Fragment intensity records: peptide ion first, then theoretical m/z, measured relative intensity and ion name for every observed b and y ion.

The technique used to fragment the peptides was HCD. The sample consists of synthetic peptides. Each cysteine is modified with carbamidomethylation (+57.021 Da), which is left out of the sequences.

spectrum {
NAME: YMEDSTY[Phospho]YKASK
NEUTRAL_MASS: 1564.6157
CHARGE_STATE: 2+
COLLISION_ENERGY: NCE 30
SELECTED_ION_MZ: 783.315
# Ion m/z	RA	ion
295.111	100	b2
1142.477	94	y9
1027.450	93	y8
1271.519	85	y10
701.783	67	y11^2+
940.418	54	y7
636.263	44	y10^2+
839.370	43	y6
596.340	42	y5
305.182	36	y3
234.145	30	y2
433.277	30	y4
424.154	26	b3
539.181	19	b4
147.113	16	y1
571.742	16	y9^2+
514.228	15	y8^2+
1402.560	13	y11
470.712	7	y7^2+
626.213	4	b5
1332.485	4	b10
1419.517	3	b11
727.260	2	b6
}

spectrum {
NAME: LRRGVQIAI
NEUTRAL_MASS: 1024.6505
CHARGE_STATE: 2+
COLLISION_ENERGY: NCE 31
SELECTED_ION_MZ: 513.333
# Ion m/z	RA	ion
456.791	100	y8^2+
447.785	15	b8^2+
412.267	10	b7^2+
203.139	9	y2
355.725	9	b6^2+
132.102	7	y1
291.695	3	b5^2+
756.473	2	y7
582.383	1	b5
912.574	1	y8
}

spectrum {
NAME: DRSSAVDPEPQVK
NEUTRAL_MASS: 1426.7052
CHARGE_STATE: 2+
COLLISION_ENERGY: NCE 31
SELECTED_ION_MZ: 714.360
# Ion m/z	RA	ion
731.332	100	b7
697.388	59	y6
471.293	51	y4
957.427	37	b9
656.846	15	y12^2+
616.305	12	b6
246.181	11	y2
147.113	7	y1
1182.539	7	b11
591.773	3	b11^2+
812.415	3	y7
1281.607	3	b12
272.135	2	b2
414.696	2	b8^2+
479.217	2	b9^2+
641.307	2	b12^2+
374.240	1	y3
517.237	1	b5
527.744	1	b10^2+
828.385	1	b8
1156.584	1	y11
}

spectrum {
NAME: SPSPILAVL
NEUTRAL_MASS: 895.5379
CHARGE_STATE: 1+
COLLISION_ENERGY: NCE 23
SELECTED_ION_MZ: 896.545
# Ion m/z	RA	ion
765.451	100	b8
666.382	53	b7
595.345	30	b6
625.428	18	y6
482.261	13	b5
712.460	4	y7
369.177	1	b4
}

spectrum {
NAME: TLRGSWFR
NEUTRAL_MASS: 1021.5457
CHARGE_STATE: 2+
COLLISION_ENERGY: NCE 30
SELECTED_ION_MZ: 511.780
# Ion m/z	RA	ion
175.119	100	y1
652.320	75	y5
701.373	60	b6
848.441	58	b7
215.139	22	b2
371.240	17	b3
404.714	13	y6^2+
461.256	12	y7^2+
508.267	10	y3
595.299	9	y4
515.294	8	b5
322.187	6	y2
}

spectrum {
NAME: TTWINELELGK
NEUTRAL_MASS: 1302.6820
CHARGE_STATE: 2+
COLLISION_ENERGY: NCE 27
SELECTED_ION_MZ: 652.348
# Ion m/z	RA	ion
802.430	100	y7
915.515	70	y8
1101.594	66	y9
551.301	41	y9^2+
203.103	34	b2
389.182	21	b3
204.134	18	y2
317.218	15	y3
446.261	12	y4
559.345	12	y5
688.388	11	y6
502.266	5	b4
601.824	5	y10^2+
147.113	3	y1
987.478	2	b8
1202.642	2	y10
745.352	1	b6
}

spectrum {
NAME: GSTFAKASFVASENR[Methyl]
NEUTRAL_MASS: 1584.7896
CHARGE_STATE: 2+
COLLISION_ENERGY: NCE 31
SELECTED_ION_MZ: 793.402
# Ion m/z	RA	ion
994.495	100	y9
923.458	61	y8
1122.590	40	y10
1193.627	24	y11
836.426	23	y7
561.799	21	y10^2+
663.346	20	b7
689.358	19	y6
590.289	17	y5
303.178	12	y2
464.214	9	b5
597.317	7	y11^2+
670.852	7	y12^2+
721.375	7	y13^2+
246.108	6	b3
393.177	6	b4
750.378	6	b8
189.135	5	y1
519.252	5	y4
592.309	2	b6
764.891	2	y14^2+
996.515	2	b10
1283.627	2	b13
1340.696	2	y12
}